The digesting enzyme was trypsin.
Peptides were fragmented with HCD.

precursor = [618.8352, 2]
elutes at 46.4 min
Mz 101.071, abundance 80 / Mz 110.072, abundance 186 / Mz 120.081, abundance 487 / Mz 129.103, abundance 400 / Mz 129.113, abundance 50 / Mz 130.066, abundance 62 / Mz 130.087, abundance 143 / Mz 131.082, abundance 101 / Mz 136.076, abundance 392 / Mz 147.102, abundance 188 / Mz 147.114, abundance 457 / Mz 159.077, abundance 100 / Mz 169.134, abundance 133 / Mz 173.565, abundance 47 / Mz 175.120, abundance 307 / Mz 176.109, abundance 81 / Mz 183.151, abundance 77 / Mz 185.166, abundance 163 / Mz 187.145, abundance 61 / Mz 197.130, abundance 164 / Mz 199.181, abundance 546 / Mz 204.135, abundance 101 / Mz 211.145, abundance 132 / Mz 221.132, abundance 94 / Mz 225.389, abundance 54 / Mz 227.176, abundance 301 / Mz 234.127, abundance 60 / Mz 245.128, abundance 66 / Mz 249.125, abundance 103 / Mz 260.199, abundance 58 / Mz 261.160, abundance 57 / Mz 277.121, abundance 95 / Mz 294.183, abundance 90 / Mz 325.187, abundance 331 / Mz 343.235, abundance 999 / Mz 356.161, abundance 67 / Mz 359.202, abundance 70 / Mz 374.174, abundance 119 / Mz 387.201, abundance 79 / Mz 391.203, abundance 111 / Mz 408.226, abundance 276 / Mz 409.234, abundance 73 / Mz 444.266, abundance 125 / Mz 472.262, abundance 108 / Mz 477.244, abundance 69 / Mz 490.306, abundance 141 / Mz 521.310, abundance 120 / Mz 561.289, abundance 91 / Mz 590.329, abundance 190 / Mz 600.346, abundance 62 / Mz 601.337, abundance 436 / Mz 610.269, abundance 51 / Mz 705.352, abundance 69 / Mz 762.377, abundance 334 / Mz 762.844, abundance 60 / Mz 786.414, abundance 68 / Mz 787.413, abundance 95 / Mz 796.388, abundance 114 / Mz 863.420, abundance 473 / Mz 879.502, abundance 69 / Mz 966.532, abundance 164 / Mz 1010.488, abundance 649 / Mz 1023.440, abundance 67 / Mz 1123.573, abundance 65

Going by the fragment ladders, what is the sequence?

Converting the precursor at m/z 618.8352 (2+) to neutral mass gives 1235.656 Da.

y series, read from the C-terminus, beginning at water plus a proton (19.018):
y1 175.120: +156.102 = R
y ion 477.244: +302.124 = a stretch that the mass alone does not identify
y ion 590.329: +113.085 = L/I
y ion 705.352: +115.023 = D
y ion 762.377: +57.025 = G
y ion 863.420: +101.043 = T
y ion 1010.488: +147.068 = F
y ion 1123.573: +113.085 = L/I
Beyond the last y ion, up to the whole peptide (MH+): 113.09 = L/I

From these steps alone: LLFTGDL[302.124]R. L stands for leucine or isoleucine, which have the same mass.

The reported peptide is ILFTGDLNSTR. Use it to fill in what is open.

NST weighs 302.123, for the gap of 302.124.
Peptide mass: 1235.651 Da (calculated).

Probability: 99%
Labelled peaks: 120.081: immonium F; 129.113: immonium R; 175.120: y1; 199.181: a2; 227.176: b2; 477.244: y4; 590.329: y5; 705.352: y6; 762.377: y7; 863.420: y8; 1010.488: y9; 1123.573: y10